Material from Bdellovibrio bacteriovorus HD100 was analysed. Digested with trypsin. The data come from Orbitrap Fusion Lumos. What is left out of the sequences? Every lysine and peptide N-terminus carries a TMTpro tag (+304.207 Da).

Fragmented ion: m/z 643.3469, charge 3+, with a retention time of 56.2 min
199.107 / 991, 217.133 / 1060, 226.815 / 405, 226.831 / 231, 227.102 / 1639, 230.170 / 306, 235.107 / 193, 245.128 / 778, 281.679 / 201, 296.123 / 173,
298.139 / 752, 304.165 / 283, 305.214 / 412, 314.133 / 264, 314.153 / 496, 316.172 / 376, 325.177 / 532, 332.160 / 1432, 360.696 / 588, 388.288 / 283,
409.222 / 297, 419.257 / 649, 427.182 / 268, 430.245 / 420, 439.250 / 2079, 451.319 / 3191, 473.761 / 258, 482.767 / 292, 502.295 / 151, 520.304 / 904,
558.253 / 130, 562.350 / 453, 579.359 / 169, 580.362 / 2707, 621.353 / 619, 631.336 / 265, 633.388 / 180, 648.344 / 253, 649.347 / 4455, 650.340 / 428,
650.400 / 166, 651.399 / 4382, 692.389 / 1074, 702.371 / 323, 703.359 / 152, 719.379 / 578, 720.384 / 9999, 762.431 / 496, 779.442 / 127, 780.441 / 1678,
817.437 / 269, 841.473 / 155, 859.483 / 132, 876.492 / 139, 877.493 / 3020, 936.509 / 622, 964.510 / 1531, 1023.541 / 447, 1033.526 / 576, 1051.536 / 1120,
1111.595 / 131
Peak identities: {"y1 +K": 451.319, "y2 +E": 580.362, "y3 +A": 651.399, "y4 +E": 780.441, "y5 +P": 877.493, "y5^2": 439.250, "y6^2 +S": 482.767, "y7 +F": 1111.595, "b1 +N": 419.257, "b2 +T": 520.304, "b3 +E": 649.347, "b4 +A": 720.384, "b5 +P": 817.437, "b6 +F": 964.510, "b7 +S": 1051.536, "y2-H2O": 562.350, "y2-H2O^2": 281.679, "y3-H2O": 633.388, "y4-H2O": 762.431, "y5-H2O": 859.483, "y5-H2O^2": 430.245, "y6-H2O^2": 473.761, "b2-H2O": 502.295, "b3-H2O": 631.336, "b4-H2O": 702.371, "b4-NH3": 703.359, "b7-H2O": 1033.526, "a3": 621.353, "a4": 692.389, "a6": 936.509, "a7": 1023.541, "PE-CO internal": 199.107, "PF-CO internal": 217.133, "PE internal": 227.102, "FS internal": 235.107, "PF internal": 245.128, "SPE-H2O internal": 296.123, "EAP internal": 298.139, "SPE internal": 314.133, "PFS internal": 332.160, "PEAE internal": 427.182, "PFSPE internal": 558.253, "whole tag": 305.214}
Top candidate: NTEAPFSPEAEK, probability 0.99
Mods: only the fixed ones; Formula: C73[13C]14H136N16[15N]4O28; Mass error: +0.2 ppm; Intensity explained: 90%; Protein match: Leucine--tRNA ligase (leuS, Q6MQU3); Position in protein: 501-512; Observed mass: 1927.019 Da; Residues whose order the peaks leave open: none